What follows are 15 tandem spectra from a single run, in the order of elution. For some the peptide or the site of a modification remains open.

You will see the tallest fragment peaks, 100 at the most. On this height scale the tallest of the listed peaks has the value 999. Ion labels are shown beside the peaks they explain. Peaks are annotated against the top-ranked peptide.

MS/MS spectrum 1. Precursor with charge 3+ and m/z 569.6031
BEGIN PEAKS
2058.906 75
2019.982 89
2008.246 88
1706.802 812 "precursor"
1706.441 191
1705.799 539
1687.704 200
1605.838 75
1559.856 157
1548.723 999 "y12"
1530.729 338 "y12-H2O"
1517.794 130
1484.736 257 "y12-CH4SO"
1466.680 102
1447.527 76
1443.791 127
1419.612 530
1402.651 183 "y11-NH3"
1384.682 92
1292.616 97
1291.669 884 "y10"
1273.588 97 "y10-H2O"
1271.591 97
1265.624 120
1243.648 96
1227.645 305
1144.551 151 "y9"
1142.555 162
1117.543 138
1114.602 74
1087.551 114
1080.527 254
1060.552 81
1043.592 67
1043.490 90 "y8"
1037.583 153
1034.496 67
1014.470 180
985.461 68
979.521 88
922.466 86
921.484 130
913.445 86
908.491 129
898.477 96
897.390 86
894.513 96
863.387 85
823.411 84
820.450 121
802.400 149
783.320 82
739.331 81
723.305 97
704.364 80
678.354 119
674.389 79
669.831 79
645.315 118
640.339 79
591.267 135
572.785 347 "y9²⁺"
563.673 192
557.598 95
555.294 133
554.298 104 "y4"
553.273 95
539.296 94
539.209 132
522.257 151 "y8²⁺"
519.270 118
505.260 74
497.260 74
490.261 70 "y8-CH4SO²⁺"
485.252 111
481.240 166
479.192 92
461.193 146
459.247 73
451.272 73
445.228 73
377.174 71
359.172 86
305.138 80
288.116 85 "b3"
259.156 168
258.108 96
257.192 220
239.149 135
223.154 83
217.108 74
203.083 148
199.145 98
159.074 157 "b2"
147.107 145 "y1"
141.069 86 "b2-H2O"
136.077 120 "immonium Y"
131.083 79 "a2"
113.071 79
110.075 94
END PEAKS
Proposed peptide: GTEQFTAM(ox)RDLYMK (60%); or GTEQFTAMRDLYM(ox)K (35%)
Localization is not certain.

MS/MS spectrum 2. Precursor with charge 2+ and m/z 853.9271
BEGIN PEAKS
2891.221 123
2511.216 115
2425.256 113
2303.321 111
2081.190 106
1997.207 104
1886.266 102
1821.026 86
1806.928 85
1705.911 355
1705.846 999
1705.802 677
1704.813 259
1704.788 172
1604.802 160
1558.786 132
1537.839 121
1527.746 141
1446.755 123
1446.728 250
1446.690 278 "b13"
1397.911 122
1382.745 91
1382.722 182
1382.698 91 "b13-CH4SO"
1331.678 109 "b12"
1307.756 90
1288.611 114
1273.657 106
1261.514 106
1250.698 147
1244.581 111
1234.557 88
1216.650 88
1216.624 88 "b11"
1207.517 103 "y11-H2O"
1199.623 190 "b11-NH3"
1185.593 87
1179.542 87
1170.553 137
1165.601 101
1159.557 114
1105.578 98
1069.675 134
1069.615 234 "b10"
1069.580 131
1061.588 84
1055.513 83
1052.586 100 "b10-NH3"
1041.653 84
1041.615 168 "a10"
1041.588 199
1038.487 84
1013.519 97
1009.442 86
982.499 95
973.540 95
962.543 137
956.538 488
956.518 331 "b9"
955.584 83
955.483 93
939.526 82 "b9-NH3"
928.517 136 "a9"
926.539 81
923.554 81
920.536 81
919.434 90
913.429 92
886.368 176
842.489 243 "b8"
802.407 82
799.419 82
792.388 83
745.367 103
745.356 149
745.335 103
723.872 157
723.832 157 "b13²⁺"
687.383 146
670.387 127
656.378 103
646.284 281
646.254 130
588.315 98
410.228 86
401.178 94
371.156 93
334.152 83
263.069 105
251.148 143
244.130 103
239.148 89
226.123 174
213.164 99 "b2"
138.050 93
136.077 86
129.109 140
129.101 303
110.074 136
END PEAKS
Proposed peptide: IVLRGSTDNLM(ox)DDIE (90%)

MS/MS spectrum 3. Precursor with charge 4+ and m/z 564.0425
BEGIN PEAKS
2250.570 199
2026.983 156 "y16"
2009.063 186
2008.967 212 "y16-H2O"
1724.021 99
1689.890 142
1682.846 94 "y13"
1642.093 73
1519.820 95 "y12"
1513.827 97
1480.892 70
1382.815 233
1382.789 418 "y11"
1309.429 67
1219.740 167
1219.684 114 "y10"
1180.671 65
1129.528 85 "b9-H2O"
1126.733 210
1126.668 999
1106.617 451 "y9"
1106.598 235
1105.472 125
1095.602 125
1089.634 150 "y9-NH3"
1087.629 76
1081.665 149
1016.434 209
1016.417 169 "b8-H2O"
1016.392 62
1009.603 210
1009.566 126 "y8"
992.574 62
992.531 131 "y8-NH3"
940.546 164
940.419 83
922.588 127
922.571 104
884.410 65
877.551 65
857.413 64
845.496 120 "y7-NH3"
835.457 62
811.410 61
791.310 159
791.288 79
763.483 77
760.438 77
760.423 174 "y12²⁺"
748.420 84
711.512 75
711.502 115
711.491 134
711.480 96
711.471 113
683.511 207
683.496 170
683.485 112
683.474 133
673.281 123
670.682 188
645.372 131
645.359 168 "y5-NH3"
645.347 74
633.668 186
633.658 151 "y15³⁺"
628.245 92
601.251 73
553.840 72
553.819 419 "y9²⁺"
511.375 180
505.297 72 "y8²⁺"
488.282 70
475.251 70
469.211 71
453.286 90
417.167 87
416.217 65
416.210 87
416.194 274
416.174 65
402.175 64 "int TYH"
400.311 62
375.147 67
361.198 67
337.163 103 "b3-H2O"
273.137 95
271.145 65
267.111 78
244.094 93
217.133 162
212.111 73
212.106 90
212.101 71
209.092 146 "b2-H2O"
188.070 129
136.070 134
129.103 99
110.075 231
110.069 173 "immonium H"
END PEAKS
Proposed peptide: EPQDTYHYLPFSLPHRRP (90%)

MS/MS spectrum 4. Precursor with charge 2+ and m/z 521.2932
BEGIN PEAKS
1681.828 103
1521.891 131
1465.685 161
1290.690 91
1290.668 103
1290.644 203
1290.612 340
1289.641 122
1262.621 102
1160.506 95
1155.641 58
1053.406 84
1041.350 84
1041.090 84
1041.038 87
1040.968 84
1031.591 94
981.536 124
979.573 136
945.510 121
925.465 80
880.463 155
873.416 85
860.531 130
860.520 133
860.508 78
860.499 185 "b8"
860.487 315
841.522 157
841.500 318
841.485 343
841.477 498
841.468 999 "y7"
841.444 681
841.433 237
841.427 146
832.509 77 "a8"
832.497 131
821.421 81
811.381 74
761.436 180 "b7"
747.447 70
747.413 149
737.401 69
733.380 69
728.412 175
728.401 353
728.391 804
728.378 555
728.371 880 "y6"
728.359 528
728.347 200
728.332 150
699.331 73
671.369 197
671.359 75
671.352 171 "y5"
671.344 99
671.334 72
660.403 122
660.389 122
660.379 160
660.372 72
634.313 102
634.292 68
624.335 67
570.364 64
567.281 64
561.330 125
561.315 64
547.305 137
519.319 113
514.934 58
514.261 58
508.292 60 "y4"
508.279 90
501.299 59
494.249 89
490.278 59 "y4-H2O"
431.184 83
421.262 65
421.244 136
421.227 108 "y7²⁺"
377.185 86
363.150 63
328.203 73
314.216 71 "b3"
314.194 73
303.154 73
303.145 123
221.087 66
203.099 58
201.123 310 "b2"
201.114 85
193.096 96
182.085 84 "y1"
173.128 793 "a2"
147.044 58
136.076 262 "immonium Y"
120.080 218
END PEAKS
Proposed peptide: SLLGYRAVY (99%)

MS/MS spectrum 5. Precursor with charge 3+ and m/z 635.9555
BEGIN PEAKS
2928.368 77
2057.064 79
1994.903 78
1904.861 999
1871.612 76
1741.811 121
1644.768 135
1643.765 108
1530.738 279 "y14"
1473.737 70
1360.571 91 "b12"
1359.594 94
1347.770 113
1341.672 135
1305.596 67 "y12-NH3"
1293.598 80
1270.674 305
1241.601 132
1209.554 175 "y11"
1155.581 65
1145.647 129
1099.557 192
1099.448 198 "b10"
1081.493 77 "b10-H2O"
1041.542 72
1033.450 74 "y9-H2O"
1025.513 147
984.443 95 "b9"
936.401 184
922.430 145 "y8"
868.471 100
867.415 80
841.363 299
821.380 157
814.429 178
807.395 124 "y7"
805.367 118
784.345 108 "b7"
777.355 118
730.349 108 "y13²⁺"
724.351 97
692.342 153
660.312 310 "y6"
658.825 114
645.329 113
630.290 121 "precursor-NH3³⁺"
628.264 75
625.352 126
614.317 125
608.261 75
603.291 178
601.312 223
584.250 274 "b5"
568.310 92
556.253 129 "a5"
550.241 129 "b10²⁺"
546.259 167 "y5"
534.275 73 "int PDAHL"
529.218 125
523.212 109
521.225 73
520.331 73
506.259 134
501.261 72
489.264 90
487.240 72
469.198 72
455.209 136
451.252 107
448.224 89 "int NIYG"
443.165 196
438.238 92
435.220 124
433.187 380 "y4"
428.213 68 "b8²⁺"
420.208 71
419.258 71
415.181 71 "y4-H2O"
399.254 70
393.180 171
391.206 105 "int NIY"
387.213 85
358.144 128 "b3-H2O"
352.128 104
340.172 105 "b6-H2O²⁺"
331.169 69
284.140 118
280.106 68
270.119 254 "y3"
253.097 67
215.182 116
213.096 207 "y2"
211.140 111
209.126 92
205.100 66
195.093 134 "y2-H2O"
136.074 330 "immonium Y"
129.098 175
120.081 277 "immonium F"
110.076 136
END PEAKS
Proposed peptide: YPDAHLSAEDFNIYGHG (99%)

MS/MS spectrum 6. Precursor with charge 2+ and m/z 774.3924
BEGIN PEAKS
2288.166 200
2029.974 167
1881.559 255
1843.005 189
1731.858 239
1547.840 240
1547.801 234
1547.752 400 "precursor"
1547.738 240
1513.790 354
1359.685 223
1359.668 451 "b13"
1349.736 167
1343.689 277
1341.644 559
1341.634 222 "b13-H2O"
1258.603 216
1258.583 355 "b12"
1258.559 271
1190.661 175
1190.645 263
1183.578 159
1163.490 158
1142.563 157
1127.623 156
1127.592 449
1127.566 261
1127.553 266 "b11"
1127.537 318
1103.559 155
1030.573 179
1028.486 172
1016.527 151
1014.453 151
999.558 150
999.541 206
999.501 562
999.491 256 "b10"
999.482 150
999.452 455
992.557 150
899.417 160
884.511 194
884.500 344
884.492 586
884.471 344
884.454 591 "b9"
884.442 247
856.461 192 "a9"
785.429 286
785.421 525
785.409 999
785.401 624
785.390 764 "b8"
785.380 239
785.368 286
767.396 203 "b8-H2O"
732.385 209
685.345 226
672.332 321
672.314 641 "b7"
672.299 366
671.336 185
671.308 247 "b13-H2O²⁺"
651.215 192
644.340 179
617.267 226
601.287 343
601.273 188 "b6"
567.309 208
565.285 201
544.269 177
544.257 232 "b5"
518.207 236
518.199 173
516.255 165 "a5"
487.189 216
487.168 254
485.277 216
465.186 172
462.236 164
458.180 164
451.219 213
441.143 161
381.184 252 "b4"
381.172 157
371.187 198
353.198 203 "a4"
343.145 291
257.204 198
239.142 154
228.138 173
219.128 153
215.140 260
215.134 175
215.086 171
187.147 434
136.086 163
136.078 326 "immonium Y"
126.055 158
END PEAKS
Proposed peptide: AATHYGAIVDQMTLG (90%)

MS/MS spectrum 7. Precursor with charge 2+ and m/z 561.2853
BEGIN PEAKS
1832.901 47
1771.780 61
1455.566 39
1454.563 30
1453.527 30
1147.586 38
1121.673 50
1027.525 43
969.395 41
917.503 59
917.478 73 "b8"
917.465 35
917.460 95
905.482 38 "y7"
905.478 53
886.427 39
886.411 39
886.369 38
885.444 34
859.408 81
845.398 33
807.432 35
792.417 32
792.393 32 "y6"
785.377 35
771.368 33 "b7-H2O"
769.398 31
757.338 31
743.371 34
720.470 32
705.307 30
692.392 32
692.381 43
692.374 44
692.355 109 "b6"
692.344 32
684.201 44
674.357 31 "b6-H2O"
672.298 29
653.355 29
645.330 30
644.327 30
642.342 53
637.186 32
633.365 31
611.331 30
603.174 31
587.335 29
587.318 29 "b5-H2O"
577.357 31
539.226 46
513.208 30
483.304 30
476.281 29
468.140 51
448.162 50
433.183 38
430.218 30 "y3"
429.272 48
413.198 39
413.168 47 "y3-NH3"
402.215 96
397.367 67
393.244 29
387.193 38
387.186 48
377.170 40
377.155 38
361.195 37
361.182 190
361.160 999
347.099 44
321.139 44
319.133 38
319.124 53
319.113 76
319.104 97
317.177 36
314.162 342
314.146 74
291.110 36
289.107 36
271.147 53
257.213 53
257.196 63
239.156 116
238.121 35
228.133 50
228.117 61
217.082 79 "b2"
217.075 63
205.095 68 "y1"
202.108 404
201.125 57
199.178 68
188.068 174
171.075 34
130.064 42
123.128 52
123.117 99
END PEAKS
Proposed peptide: SELKFSPQW (90%)

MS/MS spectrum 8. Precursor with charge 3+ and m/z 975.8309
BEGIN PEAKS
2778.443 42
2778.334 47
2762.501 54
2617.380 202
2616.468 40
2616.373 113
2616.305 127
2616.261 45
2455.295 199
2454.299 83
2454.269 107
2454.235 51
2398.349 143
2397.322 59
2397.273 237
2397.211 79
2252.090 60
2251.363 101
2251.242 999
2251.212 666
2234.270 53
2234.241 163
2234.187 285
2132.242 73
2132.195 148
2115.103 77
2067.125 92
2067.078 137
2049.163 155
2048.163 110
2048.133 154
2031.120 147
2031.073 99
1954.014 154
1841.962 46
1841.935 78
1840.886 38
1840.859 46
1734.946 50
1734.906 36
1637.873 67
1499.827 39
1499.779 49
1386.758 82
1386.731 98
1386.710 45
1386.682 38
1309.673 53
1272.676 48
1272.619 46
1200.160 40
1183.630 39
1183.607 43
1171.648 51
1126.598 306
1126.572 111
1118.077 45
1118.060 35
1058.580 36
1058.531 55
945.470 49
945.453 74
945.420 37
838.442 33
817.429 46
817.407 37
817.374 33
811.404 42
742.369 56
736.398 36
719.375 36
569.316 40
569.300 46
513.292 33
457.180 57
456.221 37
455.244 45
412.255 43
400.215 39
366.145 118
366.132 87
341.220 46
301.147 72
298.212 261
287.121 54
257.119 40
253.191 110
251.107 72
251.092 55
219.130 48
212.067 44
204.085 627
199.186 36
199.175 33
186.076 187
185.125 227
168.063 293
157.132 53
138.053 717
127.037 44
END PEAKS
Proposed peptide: no peptide assigned

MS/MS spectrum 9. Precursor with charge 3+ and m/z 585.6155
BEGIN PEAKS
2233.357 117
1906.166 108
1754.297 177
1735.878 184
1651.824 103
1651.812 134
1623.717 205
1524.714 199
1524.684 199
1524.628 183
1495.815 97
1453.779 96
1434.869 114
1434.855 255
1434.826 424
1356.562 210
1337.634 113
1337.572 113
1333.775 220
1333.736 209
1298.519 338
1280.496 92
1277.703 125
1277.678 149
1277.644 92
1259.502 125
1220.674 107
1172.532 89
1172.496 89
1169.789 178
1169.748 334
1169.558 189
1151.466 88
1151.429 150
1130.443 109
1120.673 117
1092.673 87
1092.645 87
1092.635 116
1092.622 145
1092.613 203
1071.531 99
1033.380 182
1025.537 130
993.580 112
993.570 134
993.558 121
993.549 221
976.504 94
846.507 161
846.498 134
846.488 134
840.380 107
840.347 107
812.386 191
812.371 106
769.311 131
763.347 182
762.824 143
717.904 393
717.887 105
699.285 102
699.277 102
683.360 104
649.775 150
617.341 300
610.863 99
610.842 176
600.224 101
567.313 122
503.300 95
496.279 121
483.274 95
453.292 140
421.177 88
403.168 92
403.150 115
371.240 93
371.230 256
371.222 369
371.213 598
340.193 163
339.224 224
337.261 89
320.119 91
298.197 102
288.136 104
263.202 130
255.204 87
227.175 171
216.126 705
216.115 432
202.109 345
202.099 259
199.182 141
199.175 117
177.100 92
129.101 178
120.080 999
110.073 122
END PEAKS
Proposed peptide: none found

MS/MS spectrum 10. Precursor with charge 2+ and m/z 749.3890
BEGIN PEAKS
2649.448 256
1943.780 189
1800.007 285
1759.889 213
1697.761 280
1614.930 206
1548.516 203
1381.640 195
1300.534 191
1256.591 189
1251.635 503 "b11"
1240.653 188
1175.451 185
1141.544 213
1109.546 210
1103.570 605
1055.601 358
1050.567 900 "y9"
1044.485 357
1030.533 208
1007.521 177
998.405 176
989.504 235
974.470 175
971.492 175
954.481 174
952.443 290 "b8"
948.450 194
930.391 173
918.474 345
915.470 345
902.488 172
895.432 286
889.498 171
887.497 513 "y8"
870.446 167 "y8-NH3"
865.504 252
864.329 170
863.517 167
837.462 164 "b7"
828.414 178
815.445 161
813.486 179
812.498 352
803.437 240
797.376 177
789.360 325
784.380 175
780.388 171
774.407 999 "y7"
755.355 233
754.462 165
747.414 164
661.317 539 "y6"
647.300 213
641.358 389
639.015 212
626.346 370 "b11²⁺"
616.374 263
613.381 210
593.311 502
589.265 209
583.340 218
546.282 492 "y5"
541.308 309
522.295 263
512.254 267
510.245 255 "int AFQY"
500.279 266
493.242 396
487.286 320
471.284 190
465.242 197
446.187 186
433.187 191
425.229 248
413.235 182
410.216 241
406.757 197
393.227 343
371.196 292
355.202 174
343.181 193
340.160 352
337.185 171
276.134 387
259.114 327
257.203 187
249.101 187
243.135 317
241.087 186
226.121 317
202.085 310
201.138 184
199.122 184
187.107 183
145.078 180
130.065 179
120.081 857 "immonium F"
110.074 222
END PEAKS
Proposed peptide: TAFQYIIDNKGID (99%)

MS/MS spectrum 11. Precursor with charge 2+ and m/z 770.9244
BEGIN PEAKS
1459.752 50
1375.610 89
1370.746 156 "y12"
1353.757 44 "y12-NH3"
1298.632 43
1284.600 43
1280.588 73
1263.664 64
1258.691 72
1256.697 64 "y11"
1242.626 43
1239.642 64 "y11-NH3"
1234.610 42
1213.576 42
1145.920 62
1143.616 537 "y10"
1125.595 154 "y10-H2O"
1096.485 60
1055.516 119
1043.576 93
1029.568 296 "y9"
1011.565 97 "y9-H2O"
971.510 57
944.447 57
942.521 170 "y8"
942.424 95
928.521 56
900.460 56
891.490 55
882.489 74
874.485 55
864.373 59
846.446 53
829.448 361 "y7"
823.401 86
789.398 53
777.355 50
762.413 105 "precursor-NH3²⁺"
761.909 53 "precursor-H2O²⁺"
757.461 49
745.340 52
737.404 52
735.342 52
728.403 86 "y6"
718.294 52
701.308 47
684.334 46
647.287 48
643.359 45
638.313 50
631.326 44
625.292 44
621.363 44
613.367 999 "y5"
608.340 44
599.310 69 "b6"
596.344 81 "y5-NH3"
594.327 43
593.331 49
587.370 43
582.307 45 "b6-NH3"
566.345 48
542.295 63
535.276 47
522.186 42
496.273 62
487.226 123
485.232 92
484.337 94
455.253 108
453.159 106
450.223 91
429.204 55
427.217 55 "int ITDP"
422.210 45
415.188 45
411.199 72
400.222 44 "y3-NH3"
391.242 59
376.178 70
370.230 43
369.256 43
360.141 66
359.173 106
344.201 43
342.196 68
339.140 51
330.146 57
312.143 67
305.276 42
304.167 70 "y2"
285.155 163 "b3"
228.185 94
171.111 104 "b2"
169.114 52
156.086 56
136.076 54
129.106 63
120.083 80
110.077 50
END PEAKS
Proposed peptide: AVNLNSITDPVLRE (99%)

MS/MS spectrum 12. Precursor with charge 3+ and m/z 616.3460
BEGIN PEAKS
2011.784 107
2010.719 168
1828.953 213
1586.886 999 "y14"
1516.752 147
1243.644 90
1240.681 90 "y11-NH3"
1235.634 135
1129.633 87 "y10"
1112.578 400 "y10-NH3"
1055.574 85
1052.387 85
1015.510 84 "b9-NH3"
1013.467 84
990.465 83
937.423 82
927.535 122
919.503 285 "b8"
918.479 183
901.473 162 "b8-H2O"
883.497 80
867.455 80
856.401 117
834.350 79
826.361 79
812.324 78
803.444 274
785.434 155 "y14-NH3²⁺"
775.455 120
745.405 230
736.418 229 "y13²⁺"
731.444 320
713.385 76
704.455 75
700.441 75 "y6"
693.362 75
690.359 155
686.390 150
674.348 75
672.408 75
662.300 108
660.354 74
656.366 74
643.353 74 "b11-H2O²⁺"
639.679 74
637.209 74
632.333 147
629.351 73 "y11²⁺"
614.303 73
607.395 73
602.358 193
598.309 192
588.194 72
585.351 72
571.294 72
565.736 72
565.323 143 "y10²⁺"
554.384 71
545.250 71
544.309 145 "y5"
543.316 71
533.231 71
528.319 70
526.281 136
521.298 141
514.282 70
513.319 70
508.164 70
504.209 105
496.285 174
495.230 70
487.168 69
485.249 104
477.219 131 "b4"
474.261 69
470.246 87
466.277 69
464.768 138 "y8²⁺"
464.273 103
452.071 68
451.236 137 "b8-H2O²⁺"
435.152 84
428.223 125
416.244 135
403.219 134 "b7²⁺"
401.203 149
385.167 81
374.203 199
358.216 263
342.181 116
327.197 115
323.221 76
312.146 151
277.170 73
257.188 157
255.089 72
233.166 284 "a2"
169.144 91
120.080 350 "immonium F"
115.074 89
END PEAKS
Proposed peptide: FLDTIKSNLDRALGRQ (99%)

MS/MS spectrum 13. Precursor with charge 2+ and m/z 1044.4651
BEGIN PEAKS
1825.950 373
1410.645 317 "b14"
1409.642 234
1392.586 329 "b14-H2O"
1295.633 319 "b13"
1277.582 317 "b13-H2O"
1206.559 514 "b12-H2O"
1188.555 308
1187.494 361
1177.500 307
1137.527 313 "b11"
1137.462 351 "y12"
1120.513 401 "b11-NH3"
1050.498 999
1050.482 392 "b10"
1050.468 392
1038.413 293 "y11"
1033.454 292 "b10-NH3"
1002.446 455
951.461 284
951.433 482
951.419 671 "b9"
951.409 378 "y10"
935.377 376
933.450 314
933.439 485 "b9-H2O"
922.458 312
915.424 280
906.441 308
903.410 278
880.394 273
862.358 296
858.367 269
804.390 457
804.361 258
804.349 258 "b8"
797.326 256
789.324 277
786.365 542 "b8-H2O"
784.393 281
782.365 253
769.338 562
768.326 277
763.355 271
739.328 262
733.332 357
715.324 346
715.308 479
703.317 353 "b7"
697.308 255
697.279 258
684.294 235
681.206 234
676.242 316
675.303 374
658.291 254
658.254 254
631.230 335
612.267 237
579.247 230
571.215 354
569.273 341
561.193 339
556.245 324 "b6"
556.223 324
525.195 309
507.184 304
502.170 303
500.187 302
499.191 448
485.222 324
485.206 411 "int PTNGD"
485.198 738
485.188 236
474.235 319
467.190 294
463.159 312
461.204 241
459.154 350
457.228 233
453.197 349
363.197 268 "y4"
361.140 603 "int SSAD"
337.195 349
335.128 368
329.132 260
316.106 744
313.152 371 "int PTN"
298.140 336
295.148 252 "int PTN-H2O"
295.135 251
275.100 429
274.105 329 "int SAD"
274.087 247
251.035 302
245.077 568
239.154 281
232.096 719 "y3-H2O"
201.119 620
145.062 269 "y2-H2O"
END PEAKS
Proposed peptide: APTNGDFTFVSSADAEDLSGS (90%)

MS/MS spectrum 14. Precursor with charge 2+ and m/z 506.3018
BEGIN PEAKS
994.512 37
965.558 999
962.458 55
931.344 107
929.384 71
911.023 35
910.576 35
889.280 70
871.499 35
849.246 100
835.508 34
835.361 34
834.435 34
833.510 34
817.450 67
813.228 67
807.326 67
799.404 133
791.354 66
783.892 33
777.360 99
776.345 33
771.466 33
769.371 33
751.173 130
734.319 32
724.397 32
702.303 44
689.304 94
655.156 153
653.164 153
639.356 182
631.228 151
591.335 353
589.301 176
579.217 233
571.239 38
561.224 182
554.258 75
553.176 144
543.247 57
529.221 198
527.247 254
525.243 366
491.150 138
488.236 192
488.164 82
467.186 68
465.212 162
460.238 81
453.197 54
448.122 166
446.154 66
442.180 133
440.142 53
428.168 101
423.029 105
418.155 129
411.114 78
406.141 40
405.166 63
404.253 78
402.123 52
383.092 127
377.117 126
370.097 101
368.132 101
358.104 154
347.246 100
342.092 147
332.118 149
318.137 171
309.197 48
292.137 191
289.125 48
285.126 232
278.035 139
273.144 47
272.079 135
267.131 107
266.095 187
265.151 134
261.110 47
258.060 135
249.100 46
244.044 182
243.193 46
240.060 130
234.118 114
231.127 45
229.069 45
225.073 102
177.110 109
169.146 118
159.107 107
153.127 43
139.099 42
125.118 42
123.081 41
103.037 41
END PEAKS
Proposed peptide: unknown

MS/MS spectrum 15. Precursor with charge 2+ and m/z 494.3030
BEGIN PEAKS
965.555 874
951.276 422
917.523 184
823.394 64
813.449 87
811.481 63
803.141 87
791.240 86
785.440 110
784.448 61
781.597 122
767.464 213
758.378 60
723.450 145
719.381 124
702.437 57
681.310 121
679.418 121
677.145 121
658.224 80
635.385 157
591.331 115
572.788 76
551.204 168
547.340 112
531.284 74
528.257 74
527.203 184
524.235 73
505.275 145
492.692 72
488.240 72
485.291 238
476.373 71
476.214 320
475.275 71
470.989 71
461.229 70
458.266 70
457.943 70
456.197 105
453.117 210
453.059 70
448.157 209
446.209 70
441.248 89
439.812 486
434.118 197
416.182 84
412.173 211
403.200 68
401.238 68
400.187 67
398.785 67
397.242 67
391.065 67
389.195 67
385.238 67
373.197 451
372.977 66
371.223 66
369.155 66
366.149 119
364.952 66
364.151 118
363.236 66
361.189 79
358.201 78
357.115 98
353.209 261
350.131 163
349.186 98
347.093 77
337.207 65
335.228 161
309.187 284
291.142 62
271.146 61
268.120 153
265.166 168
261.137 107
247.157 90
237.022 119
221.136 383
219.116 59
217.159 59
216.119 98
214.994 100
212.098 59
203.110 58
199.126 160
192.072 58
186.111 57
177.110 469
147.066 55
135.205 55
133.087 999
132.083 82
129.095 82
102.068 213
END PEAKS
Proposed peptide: none found

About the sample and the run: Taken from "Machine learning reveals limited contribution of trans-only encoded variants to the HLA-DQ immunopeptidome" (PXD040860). Organism(s): Homo sapiens. Protease treatment was omitted before the peptides were measured. Spectra from TripleTOF 5600.